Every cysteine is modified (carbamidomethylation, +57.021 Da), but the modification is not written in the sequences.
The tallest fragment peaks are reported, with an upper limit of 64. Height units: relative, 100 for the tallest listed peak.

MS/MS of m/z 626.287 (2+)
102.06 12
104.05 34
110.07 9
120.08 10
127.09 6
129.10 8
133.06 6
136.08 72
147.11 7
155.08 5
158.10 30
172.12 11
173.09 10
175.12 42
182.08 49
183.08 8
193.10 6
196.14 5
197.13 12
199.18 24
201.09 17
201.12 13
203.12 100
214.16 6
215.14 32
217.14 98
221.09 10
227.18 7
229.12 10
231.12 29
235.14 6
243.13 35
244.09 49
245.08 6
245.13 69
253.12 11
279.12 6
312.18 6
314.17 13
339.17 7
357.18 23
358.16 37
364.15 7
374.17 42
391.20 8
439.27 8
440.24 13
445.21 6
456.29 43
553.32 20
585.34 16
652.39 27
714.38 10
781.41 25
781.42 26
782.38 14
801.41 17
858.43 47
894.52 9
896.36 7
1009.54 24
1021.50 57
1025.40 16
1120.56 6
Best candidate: no reliable match
Precursor neutral mass: 1250.559 Da

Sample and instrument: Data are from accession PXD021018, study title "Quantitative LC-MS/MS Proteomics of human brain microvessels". organism=Homo sapiens. The sample: material: brain microvessels; extract: tryptic peptides (FASP). The digest was prepared with trypsin. Instrument: Q Exactive HF, HCD.